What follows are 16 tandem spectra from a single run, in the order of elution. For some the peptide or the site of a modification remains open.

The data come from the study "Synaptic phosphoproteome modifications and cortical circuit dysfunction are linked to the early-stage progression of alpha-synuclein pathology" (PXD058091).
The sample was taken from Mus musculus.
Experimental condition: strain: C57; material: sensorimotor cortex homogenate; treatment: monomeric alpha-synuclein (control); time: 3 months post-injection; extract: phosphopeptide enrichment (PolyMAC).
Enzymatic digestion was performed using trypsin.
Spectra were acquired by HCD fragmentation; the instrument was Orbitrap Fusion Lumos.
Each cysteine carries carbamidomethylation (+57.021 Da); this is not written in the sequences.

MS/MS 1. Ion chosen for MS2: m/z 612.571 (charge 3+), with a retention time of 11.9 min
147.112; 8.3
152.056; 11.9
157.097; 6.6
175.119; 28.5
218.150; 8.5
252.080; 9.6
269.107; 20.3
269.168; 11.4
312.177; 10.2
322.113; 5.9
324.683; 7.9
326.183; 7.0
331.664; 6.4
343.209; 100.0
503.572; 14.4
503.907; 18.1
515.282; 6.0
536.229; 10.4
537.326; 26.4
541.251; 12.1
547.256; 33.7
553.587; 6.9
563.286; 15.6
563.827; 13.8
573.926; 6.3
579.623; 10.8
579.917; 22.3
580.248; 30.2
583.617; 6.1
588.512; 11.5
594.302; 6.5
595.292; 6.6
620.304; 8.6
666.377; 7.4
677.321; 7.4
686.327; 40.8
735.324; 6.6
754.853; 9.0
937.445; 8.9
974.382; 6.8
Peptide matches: {"MHDS(+79.97)HLSS(+79.97)DEPKHR": 0.55, "MHDS(+79.97)HLS(+79.97)SDEPKHR": 0.40}
Annotated peaks for the leading candidate: 175.119 (y1), 269.107 (b2), 269.168 (y4++), 312.177 (y2), 324.683 (y5-H2O++), 537.326 (y4), 579.917 (parent-H3PO4+++), 580.248 (parent-H3PO4+++ M+1), 594.302 (y10-H3PO4++), 666.377 (y5), 735.324 (y12-H3PO4++), 937.445 (y8-H3PO4)

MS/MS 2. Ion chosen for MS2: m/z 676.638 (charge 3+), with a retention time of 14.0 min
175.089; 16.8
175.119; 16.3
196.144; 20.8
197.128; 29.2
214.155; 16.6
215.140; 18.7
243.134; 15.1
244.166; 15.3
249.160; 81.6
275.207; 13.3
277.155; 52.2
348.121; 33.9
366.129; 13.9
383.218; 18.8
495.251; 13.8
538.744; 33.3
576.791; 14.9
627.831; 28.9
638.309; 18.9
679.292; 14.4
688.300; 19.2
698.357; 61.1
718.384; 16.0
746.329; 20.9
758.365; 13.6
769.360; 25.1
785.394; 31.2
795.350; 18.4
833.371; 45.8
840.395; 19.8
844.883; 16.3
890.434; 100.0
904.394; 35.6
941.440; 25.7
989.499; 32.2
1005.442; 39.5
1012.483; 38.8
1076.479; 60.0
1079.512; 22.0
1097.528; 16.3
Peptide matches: {"QLSS(+79.97)PNHSPSQSPNQSPR": 0.45, "QLSSPNHS(+79.97)PSQSPNQSPR": 0.35, "QLS(+79.97)SPNHSPSQSPNQSPR": 0.05}
Annotated peaks for the leading candidate: 175.119 (y1), 214.155 (a2), 495.251 (b5-H3PO4), 698.357 (y6), 758.365 (y14-NH3++), 785.394 (y7), 844.883 (y16-H3PO4++), 1079.512 (y10-H2O), 1097.528 (y10)
Apparently also in the isolation window: YLATASTM(+15.99)DHAR, 2+, precursor 676.82. Ions: 277.155 (b2), 383.218 (y3), 746.329 (y6), 904.394 (y8), 1005.442 (y9), 1076.479 (y10)

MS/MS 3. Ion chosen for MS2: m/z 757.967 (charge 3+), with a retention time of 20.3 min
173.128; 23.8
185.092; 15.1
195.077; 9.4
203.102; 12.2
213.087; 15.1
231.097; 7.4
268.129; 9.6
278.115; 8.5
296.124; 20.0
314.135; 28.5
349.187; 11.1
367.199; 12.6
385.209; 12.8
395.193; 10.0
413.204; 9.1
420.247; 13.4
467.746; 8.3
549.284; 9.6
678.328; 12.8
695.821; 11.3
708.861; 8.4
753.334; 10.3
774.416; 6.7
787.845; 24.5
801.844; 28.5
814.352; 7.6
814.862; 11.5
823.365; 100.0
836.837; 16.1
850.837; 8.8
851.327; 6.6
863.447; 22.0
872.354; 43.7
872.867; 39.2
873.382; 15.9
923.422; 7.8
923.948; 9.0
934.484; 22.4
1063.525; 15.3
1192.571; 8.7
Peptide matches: {"ETTVAS(+79.97)DS(+79.97)EEEAGKEESSVK": 0.99}
Annotated peaks: 203.102 (a2), 213.087 (b2-H2O), 231.097 (b2), 314.135 (b3-H2O), 413.204 (b4-H2O), 420.247 (y4), 467.746 (y9++), 549.284 (y5), 678.328 (y6), 695.821 (y13-H3PO4++), 753.334 (y14-H3PO4++), 836.837 (y15-H3PO4++), 863.447 (y8), 872.354 (y16-H3PO4++), 934.484 (y9), 1063.525 (y10), 1192.571 (y11)

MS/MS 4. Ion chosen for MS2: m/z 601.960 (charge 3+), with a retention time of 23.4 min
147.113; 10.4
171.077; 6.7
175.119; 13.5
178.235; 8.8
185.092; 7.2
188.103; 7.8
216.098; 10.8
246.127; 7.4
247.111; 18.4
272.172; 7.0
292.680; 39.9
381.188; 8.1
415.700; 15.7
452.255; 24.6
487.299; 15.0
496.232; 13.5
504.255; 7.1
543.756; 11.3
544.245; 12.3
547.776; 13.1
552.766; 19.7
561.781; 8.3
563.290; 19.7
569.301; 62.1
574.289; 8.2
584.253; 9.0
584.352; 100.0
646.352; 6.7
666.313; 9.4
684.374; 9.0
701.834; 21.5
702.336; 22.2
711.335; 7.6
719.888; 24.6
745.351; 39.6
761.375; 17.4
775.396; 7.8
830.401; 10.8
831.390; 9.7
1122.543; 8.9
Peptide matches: {"SPT(+79.97)AGDKDGPTLPSKPR": 0.45, "S(+79.97)PTAGDKDGPTLPSKPR": 0.45}
Annotated peaks for the leading candidate: 175.119 (y1), 185.092 (b2), 272.172 (y2), 292.680 (y5++), 487.299 (y4), 561.781 (b12-H3PO4++), 569.301 (parent-H3PO4+++), 584.352 (y5), 684.374 (y13++), 719.888 (y14++), 1122.543 (b12-H3PO4)

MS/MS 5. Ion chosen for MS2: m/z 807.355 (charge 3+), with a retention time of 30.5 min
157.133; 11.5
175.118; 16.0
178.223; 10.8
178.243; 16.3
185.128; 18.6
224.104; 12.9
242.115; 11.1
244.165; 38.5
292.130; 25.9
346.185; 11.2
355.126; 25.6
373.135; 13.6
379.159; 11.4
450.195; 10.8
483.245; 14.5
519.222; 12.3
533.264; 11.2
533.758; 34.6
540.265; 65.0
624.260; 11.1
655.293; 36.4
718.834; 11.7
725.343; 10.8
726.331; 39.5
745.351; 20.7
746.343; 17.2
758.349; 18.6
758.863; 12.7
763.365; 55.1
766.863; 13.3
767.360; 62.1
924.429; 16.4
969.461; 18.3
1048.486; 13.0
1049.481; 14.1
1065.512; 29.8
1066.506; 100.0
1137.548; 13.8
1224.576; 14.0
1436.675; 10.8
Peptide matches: {"IAYQSSAS(+79.97)PPDSAPGSVANGHGGGR": 0.50, "IAYQS(+79.97)SASPPDSAPGSVANGHGGGR": 0.15, "IAYQSS(+79.97)ASPPDSAPGSVANGHGGGR": 0.15, "IAY(+79.97)QSSASPPDSAPGSVANGHGGGR": 0.05}
Annotated peaks for the leading candidate: 157.133 (a2), 175.118 (y1), 185.128 (b2), 224.104 (internal PGS-H2O), 242.115 (internal PGS), 346.185 (y4), 379.159 (internal YQS), 450.195 (internal AYQS), 483.245 (y5), 533.264 (y12++), 540.265 (y6), 725.343 (y8), 758.349 (y17-NH3++), 766.863 (y17++), 1048.486 (y12-NH3), 1049.481 (y12-NH3 M+1), 1065.512 (y12)

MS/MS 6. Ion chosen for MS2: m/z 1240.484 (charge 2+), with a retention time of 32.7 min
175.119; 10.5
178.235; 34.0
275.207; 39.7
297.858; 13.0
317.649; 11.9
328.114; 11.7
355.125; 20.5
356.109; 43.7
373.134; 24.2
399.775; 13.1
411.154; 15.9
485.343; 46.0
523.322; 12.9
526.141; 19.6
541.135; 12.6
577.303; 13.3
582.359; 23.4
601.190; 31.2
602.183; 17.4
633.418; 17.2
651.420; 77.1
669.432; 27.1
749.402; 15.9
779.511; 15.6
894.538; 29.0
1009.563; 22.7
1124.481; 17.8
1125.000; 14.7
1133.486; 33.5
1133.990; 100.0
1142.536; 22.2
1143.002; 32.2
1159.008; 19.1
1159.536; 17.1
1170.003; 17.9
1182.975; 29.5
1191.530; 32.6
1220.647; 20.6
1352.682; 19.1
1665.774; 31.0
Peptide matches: {"QDEMDES(+79.97)DDDLDDKPS(+79.97)PIKK": 0.90}
Annotated peaks: 275.207 (y2), 355.125 (b3-H2O), 356.109 (b3-NH3), 373.134 (b3), 485.343 (y4), 601.190 (b5-H2O), 651.420 (y6-H3PO4), 749.402 (y6), 779.511 (y7-H3PO4), 894.538 (y8-H3PO4), 1009.563 (y9-H3PO4)

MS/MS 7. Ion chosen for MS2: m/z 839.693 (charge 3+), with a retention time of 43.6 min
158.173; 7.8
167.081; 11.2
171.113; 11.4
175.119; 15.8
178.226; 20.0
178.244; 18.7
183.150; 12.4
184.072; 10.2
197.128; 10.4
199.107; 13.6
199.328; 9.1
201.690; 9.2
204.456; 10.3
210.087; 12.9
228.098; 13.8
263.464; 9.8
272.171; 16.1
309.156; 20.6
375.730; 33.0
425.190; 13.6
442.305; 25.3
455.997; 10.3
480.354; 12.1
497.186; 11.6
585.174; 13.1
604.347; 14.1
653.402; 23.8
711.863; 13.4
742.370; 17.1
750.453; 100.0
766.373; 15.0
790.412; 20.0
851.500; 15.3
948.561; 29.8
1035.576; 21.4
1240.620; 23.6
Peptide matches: {"S(+79.97)NSQCDSHDEEISPTPPNPVVK": 0.65, "SNS(+79.97)QCDSHDEEISPTPPNPVVK": 0.10, "SNSQCDS(+79.97)HDEEISPTPPNPVVK": 0.10}
Annotated peaks for the leading candidate: 171.113 (internal PT-CO), 184.072 (b2-H3PO4), 197.128 (internal PV), 199.107 (internal PT), 309.156 (internal PPN), 375.730 (y7++), 442.305 (y4), 604.347 (internal PPNPVV), 653.402 (y6), 750.453 (y7), 851.500 (y8), 948.561 (y9), 1035.576 (y10)

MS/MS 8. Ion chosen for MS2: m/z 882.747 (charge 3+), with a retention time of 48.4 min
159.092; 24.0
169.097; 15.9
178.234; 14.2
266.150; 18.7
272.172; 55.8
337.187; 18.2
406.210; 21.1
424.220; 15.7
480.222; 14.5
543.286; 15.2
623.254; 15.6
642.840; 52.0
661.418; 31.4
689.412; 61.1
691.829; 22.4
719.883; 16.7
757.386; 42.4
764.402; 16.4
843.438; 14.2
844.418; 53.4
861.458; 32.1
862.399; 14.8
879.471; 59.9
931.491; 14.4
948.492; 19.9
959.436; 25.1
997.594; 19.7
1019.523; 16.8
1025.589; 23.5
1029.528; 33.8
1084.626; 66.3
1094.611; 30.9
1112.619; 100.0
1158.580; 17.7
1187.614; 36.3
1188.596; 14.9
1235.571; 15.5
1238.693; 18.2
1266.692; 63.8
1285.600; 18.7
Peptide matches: {"ETS(+79.97)PTRGEPVPAWEGKSPEQEVR": 0.40, "ET(+79.97)SPTRGEPVPAWEGKSPEQEVR": 0.10, "ETSPT(+79.97)RGEPVPAWEGKSPEQEVR": 0.05}
Annotated peaks for the leading candidate: 159.092 (imm W), 266.150 (y4++), 757.386 (y6), 844.418 (y7), 1029.528 (y9), 1158.580 (y10)

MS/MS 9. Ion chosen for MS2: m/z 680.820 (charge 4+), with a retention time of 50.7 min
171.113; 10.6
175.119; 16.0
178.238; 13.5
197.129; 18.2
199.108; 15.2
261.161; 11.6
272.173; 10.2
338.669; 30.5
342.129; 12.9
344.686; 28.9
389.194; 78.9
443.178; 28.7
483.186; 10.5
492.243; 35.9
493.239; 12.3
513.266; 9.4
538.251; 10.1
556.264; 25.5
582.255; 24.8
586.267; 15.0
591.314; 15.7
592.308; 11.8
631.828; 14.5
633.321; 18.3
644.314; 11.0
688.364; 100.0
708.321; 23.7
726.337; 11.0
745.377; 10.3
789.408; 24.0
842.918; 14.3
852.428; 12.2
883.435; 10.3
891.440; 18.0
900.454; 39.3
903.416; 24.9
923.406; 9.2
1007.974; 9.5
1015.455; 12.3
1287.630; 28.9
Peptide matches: {"TPEDIST(+79.97)PPEGTKPCLQTPVTSER": 0.55, "TPEDISTPPEGT(+79.97)KPCLQTPVTSER": 0.20, "TPEDIS(+79.97)TPPEGTKPCLQTPVTSER": 0.15}
Annotated peaks for the leading candidate: 171.113 (a2), 175.119 (y1), 197.129 (internal PV), 199.108 (b2), 342.129 (internal PED), 344.686 (y6++), 443.178 (b4), 492.243 (y4), 513.266 (internal PEGTK), 538.251 (b5-H2O), 556.264 (b5), 591.314 (y5), 644.314 (y11++), 688.364 (y6), 708.321 (b13-H2O++), 726.337 (b7-H3PO4), 789.408 (y7), 842.918 (y15-H2O++), 891.440 (y16-H2O++), 900.454 (y16++), 1287.630 (y11)

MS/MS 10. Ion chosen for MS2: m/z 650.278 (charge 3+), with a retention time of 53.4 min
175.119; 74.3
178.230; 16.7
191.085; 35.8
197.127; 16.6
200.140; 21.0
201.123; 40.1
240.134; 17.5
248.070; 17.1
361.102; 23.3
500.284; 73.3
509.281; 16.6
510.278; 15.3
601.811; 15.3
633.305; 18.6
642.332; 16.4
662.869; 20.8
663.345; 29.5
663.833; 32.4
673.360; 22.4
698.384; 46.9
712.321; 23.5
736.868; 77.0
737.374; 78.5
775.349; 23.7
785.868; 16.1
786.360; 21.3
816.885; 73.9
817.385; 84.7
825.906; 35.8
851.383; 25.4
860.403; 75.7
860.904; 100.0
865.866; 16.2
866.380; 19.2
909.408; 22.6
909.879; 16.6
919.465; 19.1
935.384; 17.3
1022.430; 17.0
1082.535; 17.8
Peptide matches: {"MSCFSRPSMS(+79.97)PTPLDR": 0.80, "MSCFSRPS(+79.97)MSPTPLDR": 0.15}
Annotated peaks for the leading candidate: 175.119 (y1), 191.085 (a2), 248.070 (internal SC), 361.102 (b3-H2O), 500.284 (y4), 663.345 (y12-H3PO4++), 698.384 (y6), 712.321 (y12++), 736.868 (y13-H3PO4++), 737.374 (y13-H3PO4++ M+1), 785.868 (y13++), 816.885 (y14-H3PO4++), 817.385 (y14-H3PO4++ M+1), 860.403 (y15-H3PO4++), 860.904 (y15-H3PO4++ M+1), 865.866 (y14++), 866.380 (b7), 935.384 (b8-H2O), 1082.535 (y10-H3PO4)

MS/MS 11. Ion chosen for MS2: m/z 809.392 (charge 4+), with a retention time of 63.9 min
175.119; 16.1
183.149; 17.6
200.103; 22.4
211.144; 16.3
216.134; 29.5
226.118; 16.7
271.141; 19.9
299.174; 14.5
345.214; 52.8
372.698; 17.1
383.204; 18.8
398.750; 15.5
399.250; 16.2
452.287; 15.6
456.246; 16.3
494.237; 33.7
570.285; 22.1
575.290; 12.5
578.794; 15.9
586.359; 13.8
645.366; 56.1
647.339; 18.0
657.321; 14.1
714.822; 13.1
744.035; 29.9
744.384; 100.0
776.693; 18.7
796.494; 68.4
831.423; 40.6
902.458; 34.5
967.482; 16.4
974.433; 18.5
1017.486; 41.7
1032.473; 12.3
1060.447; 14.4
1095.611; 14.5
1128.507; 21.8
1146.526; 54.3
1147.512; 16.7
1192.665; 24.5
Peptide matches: {"GAAAADLLSSS(+79.97)PESQHGGTQPPGGGQPLLQPTK": 0.45, "GAAAADLLS(+79.97)SSPESQHGGTQPPGGGQPLLQPTK": 0.15, "GAAAADLLSS(+79.97)SPESQHGGTQPPGGGQPLLQPTK": 0.15, "GAAAADLLSSSPES(+79.97)QHGGTQPPGGGQPLLQPTK": 0.10}
Annotated peaks for the leading candidate: 200.103 (b3), 271.141 (b4), 345.214 (y3), 398.750 (y7++), 452.287 (internal QPLL), 456.246 (y4-NH3), 494.237 (internal PPGGGQ), 570.285 (b7), 586.359 (y5), 645.366 (y13++), 796.494 (y7), 1095.611 (y11), 1192.665 (y12)

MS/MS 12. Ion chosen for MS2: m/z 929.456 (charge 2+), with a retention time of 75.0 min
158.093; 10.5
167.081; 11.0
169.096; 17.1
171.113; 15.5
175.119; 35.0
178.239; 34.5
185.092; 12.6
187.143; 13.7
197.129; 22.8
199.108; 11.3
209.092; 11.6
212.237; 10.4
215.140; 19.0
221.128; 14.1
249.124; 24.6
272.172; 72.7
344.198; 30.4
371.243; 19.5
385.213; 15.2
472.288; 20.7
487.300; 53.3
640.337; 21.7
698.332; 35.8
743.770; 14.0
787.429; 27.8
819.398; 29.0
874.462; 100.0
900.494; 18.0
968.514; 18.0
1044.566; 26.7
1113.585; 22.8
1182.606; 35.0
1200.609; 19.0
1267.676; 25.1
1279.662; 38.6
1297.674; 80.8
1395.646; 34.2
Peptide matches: {"ITFTPSS(+79.97)GISSEVTVPR": 0.90, "ITFTPS(+79.97)SGISSEVTVPR": 0.05}
Annotated peaks for the leading candidate: 158.093 (y1-NH3), 167.081 (internal PS-H2O), 171.113 (internal GI), 175.119 (y1), 185.092 (internal PS), 187.143 (a2), 197.129 (b2-H2O), 199.108 (internal TP), 215.140 (b2), 221.128 (internal TF-CO), 249.124 (internal TF), 272.172 (y2), 344.198 (b3-H2O), 371.243 (y3), 472.288 (y4), 698.332 (y13++), 787.429 (y7), 874.462 (y8), 1044.566 (y10), 1113.585 (y11-H3PO4), 1200.609 (y12-H3PO4), 1297.674 (y13-H3PO4), 1395.646 (y13)

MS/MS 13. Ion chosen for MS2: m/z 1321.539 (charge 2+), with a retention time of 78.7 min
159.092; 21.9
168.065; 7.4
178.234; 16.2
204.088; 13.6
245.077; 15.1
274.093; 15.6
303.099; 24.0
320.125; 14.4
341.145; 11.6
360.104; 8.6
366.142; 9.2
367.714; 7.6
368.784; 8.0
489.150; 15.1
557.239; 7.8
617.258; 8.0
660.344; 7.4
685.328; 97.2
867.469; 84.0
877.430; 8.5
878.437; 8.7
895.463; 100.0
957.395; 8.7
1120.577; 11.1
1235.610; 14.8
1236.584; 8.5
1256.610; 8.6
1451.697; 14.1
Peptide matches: {"LGNREDPLPQDS(+79.97)FEGVDEDEWD": 0.90}
Annotated peaks: 159.092 (imm W), 245.077 (internal ED), 320.125 (y2), 341.145 (internal PQD), 360.104 (internal DED), 489.150 (internal DEDE), 685.328 (b6), 867.469 (a8), 878.437 (b8-NH3), 895.463 (b8), 1120.577 (b10), 1235.610 (b11), 1451.697 (b13-H3PO4)

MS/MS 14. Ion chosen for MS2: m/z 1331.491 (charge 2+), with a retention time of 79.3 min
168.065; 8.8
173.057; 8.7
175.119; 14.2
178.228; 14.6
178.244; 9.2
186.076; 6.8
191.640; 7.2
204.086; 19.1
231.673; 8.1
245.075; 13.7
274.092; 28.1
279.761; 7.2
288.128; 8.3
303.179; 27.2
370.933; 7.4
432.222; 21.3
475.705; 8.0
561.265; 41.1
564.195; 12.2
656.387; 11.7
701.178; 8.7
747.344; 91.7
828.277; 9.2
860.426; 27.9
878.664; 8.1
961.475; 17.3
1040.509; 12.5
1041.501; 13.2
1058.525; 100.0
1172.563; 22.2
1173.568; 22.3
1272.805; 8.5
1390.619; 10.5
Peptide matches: {"GDEDFQS(+79.97)DSDS(+79.97)FNPTLWEEQR": 0.35, "GDEDFQS(+79.97)DS(+79.97)DSFNPTLWEEQR": 0.30, "GDEDFQSDS(+79.97)DS(+79.97)FNPTLWEEQR": 0.30}
Annotated peaks for the leading candidate: 173.057 (b2), 175.119 (y1), 245.075 (internal DE), 303.179 (y2), 432.222 (y3), 561.265 (y4), 564.195 (b5), 747.344 (y5), 860.426 (y6), 961.475 (y7), 1040.509 (y8-H2O), 1041.501 (y8-NH3), 1058.525 (y8), 1172.563 (y9), 1173.568 (y9 M+1)

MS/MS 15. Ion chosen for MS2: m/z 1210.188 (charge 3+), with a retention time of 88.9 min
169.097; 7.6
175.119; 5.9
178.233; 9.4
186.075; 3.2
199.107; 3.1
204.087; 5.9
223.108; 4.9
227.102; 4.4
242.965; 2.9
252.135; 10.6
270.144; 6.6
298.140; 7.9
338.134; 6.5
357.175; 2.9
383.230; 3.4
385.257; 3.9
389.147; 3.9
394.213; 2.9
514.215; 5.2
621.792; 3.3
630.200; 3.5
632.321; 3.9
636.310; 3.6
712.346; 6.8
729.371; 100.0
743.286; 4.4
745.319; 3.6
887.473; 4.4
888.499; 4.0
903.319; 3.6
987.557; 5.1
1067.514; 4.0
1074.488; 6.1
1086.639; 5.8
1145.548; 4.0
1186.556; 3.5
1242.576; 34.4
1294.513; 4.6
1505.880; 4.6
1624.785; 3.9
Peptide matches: {"DSDS(+79.97)GDALCDLYVEPEASPATLPATEDPPCLSR": 0.35, "DS(+79.97)DSGDALCDLYVEPEASPATLPATEDPPCLSR": 0.30, "DSDSGDALCDLYVEPEAS(+79.97)PATLPATEDPPCLSR": 0.15, "DSDSGDALCDLY(+79.97)VEPEASPATLPATEDPPCLSR": 0.05}
Annotated peaks for the leading candidate: 169.097 (internal PA), 175.119 (y1), 199.107 (internal EP-CO), 227.102 (internal EP), 252.135 (internal PAT-H2O), 270.144 (internal PAT), 298.140 (internal PEA), 357.175 (internal GDAL), 383.230 (internal PATL), 389.147 (internal LCD), 514.215 (internal PATED), 621.792 (y11++), 630.200 (b7-H3PO4), 632.321 (y5), 712.346 (y6-NH3), 729.371 (y6), 743.286 (b8-H3PO4), 903.319 (b9-H3PO4), 1074.488 (y9), 1242.576 (y11), 1624.785 (y15)

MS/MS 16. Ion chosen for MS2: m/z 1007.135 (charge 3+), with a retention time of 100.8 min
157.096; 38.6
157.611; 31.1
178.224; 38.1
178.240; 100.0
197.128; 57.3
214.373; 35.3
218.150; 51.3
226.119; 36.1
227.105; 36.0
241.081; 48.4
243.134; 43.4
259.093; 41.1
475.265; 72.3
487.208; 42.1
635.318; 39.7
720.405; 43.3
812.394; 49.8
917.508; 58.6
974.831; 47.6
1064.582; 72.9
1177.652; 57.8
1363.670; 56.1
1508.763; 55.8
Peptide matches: {"VGAGS(+79.97)QTVETGSETEEEAIFESLIWAAK": 0.20, "VGAGSQT(+79.97)VETGSETEEEAIFESLIWAAK": 0.15, "VGAGSQTVETGS(+79.97)ETEEEAIFESLIWAAK": 0.10, "VGAGSQTVET(+79.97)GSETEEEAIFESLIWAAK": 0.10}
Annotated peaks for the leading candidate: 157.096 (b2), 218.150 (y2), 475.265 (y4), 917.508 (y8), 1064.582 (y9), 1177.652 (y10)